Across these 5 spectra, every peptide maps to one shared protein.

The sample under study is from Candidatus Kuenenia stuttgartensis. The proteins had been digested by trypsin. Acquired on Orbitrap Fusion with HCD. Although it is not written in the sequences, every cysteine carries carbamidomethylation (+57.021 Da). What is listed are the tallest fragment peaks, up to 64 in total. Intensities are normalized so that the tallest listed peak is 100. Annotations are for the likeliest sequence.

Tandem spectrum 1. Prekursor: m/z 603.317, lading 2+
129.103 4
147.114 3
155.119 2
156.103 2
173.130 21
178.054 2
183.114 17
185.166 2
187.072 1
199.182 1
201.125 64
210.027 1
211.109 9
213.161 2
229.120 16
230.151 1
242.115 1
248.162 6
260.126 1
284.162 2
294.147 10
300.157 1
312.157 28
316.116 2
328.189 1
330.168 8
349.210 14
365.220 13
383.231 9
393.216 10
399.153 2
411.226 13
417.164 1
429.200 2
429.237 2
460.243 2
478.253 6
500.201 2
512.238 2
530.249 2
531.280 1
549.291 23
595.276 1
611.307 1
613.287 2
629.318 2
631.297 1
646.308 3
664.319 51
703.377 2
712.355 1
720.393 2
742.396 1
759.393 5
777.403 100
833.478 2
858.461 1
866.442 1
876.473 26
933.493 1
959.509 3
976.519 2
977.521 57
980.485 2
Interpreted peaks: 147.11 -> y1; 248.16 -> y2; 349.21 -> y3; 478.25 -> y4; 549.29 -> y5; 664.32 -> y6; 777.40 -> y7; 876.47 -> y8; 977.52 -> y9; 229.12 -> b2; 330.17 -> b3; 429.24 -> b4; 129.10 -> y1-H2O; 230.15 -> y2-H2O; 460.24 -> y4-H2O; 531.28 -> y5-H2O; 646.31 -> y6-H2O; 759.39 -> y7-H2O; 858.46 -> y8-H2O; 959.51 -> y9-H2O; 211.11 -> b2-H2O; 312.16 -> b3-H2O; 411.23 -> b4-H2O; 201.13 -> a2; 185.17 -> internal-VL-CO; 187.07 -> internal-DA; 213.16 -> internal-VL; 300.16 -> internal-LDA; 316.12 -> internal-DAE; 328.19 -> internal-VLD; 417.16 -> internal-DAET; 429.20 -> internal-LDAE
Peptide call: EVTVLDAETTK (confident)

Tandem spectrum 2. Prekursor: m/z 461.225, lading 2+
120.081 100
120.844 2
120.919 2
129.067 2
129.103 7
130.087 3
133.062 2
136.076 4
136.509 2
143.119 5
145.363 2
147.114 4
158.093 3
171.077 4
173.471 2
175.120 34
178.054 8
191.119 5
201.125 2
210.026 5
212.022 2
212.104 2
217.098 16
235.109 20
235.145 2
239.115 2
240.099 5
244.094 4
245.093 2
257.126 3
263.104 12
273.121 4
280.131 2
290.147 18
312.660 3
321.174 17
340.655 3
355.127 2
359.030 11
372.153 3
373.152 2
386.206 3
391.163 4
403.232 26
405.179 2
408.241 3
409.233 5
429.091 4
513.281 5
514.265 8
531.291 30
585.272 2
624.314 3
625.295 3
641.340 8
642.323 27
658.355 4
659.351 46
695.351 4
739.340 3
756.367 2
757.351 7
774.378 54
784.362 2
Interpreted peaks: 175.12 -> y1; 290.15 -> y2; 403.23 -> y3; 531.29 -> y4; 659.35 -> y5; 774.38 -> y6; 263.10 -> b2; 391.16 -> b3; 158.09 -> y1-NH3; 273.12 -> y2-NH3; 386.21 -> y3-NH3; 513.28 -> y4-H2O; 514.27 -> y4-NH3; 641.34 -> y5-H2O; 642.32 -> y5-NH3; 321.17 -> y5-H2O++; 756.37 -> y6-H2O; 757.35 -> y6-NH3; 245.09 -> b2-H2O; 373.15 -> b3-H2O; 235.11 -> a2; 244.09 -> internal-DQ; 257.13 -> internal-QQ; 372.15 -> internal-DQQ; 120.08 -> F immonium
Peptide call: FDQQLDR (confident)

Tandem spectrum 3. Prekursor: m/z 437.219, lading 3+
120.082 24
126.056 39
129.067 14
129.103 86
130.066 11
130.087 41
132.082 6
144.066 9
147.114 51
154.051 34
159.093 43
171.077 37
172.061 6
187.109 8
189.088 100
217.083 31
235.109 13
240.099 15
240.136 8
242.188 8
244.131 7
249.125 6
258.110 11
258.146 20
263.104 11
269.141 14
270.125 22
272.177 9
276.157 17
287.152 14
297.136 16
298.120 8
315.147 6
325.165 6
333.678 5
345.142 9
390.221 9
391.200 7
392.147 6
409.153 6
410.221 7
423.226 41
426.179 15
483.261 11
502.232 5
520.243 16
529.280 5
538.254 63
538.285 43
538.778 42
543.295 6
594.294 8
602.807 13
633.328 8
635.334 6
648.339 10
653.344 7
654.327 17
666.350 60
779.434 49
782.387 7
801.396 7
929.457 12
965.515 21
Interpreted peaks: 147.11 -> y1; 276.16 -> y2; 423.23 -> y3; 538.25 -> y4; 666.35 -> y5; 333.68 -> y5++; 779.43 -> y6; 390.22 -> y6++; 965.52 -> y7; 483.26 -> y7++; 217.08 -> b2; 345.14 -> b3; 129.10 -> y1-H2O; 130.09 -> y1-NH3; 258.15 -> y2-H2O; 520.24 -> y4-H2O; 648.34 -> y5-H2O; 325.17 -> y5-NH3++; 538.29 -> y8-H2O++; 538.78 -> y8-NH3++; 602.81 -> y9-H2O++; 189.09 -> a2; 235.11 -> internal-DF-CO; 240.10 -> internal-EQ-H2O; 242.19 -> internal-LK; 244.13 -> internal-KD; 258.11 -> internal-EQ; 263.10 -> internal-DF; 287.15 -> internal-QW-CO; 315.15 -> internal-QW; 391.20 -> internal-KDF; 392.15 -> internal-DFE; 543.30 -> internal-WLKD; 120.08 -> F immonium; 159.09 -> W immonium
Peptide call: SEQWLKDFEK (confident)

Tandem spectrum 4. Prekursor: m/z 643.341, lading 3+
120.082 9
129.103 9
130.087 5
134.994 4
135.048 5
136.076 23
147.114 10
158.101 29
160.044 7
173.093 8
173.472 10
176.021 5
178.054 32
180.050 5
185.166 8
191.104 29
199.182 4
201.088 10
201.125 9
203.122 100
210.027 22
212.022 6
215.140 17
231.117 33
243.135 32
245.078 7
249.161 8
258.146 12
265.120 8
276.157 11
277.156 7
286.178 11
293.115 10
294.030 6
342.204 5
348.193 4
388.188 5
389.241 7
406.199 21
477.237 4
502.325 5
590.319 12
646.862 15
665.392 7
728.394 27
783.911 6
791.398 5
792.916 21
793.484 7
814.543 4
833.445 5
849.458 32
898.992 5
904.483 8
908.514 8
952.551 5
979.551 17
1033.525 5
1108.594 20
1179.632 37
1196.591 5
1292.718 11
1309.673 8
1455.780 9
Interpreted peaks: 147.11 -> y1; 276.16 -> y2; 389.24 -> y3; 502.33 -> y4; 665.39 -> y5; 793.48 -> y6; 908.51 -> y7; 979.55 -> y8; 1108.59 -> y9; 1179.63 -> y10; 590.32 -> y10++; 1292.72 -> y11; 646.86 -> y11++; 1455.78 -> y12; 728.39 -> y12++; 792.92 -> y13++; 849.46 -> y14++; 898.99 -> y15++; 231.12 -> b2; 129.10 -> y1-H2O; 130.09 -> y1-NH3; 258.15 -> y2-H2O; 783.91 -> y13-H2O++; 203.12 -> a2; 173.09 -> internal-AE-CO; 201.09 -> internal-AE; 215.14 -> internal-IE-CO; 243.14 -> internal-IE; 249.16 -> internal-YL-CO; 265.12 -> internal-EY-CO; 277.16 -> internal-YL; 293.12 -> internal-EY; 342.20 -> internal-VIE; 348.19 -> internal-YLA; 388.19 -> internal-IEY-H2O; 406.20 -> internal-IEY; 477.24 -> internal-EYLA; 136.08 -> Y immonium
Peptide call: MVIEYLAEADKYLIEK (confident)

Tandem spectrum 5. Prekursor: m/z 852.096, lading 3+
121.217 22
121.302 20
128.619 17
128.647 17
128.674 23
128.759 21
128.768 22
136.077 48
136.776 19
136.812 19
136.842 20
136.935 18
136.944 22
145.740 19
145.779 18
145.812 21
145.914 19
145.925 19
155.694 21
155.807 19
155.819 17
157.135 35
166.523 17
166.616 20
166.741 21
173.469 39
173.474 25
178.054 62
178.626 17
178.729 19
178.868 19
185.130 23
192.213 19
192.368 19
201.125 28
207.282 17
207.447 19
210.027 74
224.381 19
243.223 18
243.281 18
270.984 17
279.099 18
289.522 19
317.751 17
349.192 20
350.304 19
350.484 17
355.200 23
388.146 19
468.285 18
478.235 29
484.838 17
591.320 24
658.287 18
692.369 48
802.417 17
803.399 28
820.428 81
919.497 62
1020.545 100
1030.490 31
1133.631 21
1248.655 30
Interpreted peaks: 349.19 -> y3; 478.24 -> y4; 591.32 -> y5; 692.37 -> y6; 820.43 -> y7; 919.50 -> y8; 1020.55 -> y9; 1133.63 -> y10; 1248.66 -> y11; 185.13 -> b2; 1030.49 -> b9; 201.13 -> y2-NH3; 802.42 -> y7-H2O; 803.40 -> y7-NH3; 355.20 -> b4-H2O; 468.29 -> b5-H2O; 157.14 -> a2; 279.10 -> internal-YD; 136.08 -> Y immonium
Peptide call: AISTIDQWDLYDITVQTLEMAK (confident)

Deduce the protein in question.
SPFH domain / Band 7 family protein (KsCSTR_06140, Q1PZW5, Kuenenia stuttgartiensis).

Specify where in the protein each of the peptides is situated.
AISTIDQWDLYDITVQTLEMAK (64-85), FDQQLDR (198-204), EVTVLDAETTK (253-263), MVIEYLAEADKYLIEK (264-279), SEQWLKDFEK (391-400).

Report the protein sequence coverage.
Out of 411 residues, 66; that is 16%.